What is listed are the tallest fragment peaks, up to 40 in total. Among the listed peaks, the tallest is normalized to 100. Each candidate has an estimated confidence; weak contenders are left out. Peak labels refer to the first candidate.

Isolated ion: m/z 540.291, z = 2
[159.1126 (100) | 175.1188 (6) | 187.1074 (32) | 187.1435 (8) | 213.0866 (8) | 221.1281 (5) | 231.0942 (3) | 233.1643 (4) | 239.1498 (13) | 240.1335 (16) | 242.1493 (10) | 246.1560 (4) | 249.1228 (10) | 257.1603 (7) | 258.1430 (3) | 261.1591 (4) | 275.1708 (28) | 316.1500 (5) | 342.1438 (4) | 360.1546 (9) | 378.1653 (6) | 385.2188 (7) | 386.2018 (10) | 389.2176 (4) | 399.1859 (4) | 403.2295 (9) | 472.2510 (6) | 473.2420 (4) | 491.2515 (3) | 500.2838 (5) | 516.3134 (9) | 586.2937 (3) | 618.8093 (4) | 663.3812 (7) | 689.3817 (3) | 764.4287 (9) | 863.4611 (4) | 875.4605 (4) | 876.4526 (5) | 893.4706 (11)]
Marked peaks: a2 159.1126, b2 187.1074, TF-CO internal 221.1281, FL-CO internal 233.1643, LQ internal 242.1493, TF internal 249.1228, y2-H2O 257.1603, y2-NH3 258.1430, FL internal 261.1591, y2 275.1708, b3 316.1500, ETF-H2O internal 360.1546, ETF internal 378.1653, y3-H2O 385.2188, y3-NH3 386.2018, FLQ internal 389.2176, b4-H2O 399.1859, y3 403.2295, ETFL internal 491.2515, y4 516.3134, y5 663.3812, y6 764.4287, y7-H2O 875.4605, y7-NH3 876.4526, y7 893.4706
Best match: SVETFLQKQ
ID confidence: 99%
PTMs: none | Theoretical neutral mass: 1078.5659 Da | Intensity explained: 77% | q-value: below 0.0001 | From protein: Lipoprotein (SPO1906, Q5LS63) | Observed mass: 1078.567 Da | Order not shown by the fragments: S1-V2, K8-Q9

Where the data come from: Species in the dataset: Alteromonas macleodii and Ruegeria pomeroyi DSS-3. Conditions of this sample: strain: DSS-3; material: cells; medium: acetate. Digestion protease: trypsin. The instrument in this experiment was Orbitrap Fusion.